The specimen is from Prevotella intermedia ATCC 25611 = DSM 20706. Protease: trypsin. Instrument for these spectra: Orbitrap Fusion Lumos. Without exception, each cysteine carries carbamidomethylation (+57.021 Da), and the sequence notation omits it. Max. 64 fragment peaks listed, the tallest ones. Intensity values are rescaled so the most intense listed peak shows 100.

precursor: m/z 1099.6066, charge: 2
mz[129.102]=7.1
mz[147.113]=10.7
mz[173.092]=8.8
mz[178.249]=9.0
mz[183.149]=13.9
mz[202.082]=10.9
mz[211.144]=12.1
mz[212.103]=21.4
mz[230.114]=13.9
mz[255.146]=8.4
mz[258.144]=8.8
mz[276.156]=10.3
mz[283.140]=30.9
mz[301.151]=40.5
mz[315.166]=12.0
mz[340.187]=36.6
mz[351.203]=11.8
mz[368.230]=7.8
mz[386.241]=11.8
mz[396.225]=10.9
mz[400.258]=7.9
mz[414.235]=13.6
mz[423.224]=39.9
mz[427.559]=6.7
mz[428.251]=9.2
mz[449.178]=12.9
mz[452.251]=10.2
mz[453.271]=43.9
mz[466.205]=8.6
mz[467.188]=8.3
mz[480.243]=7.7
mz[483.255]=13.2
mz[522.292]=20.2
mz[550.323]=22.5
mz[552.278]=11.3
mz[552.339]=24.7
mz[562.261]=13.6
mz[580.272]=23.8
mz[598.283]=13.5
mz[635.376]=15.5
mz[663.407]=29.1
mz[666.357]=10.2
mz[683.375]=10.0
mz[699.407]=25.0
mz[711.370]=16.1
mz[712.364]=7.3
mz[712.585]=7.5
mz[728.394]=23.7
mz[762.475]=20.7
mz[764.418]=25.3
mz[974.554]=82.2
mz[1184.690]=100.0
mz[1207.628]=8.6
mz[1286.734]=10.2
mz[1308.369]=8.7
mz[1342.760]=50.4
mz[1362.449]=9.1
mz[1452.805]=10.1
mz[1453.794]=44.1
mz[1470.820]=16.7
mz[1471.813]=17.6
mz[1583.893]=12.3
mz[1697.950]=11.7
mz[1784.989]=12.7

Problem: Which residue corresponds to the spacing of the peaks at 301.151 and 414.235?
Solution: A residue mass of 113.084, that of leucine or isoleucine (L/I), matches the observed gap of 113.084.

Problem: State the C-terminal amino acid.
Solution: Lysine [K].

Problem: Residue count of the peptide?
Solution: Its length is 21 residues.

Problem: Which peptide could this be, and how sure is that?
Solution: GATALSNIQGTPLPIELVFEK (prob. 99%)

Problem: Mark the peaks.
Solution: 129.102 [y1-H2O], 147.113 [y1], 173.092 [internal AT], 183.149 [internal PL-CO], 202.082 [internal SN], 211.144 [internal PL], 212.103 [b3-H2O], 230.114 [b3], 258.144 [y2-H2O], 276.156 [y2], 283.140 [b4-H2O], 301.151 [b4], 315.166 [internal LSN], 340.187 [internal PIE], 386.241 [a5], 396.225 [b5-H2O], 414.235 [b5], 423.224 [y3], 428.251 [internal LSNI], 453.271 [internal LPIE], 483.255 [b6-H2O], 522.292 [y4], 550.323 [internal PLPIE], 552.339 [internal PIELV], 598.283 [b7-NH3], 635.376 [y5], 663.407 [internal PLPIEL], 699.407 [internal PIELVF], 711.370 [b8-NH3], 728.394 [b8], 764.418 [y6], 974.554 [y8], 1184.690 [y10], 1207.628 [b13-NH3], 1342.760 [y12], 1452.805 [y13-H2O], 1453.794 [y13-NH3], 1470.820 [y13], 1471.813 [y13 iso1], 1583.893 [y14], 1697.950 [y15], 1784.989 [y16]

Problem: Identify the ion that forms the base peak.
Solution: m/z 1184.690 is due to y10, that is, the last 10 residues (PLPIELVFEK), charge 1+.

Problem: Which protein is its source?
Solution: GLPGLI family protein (CLI71_11265, A0A2A6EDD8), residues 91 to 111 (other genes whose proteins hold it: 6).

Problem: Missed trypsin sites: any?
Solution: No site was missed.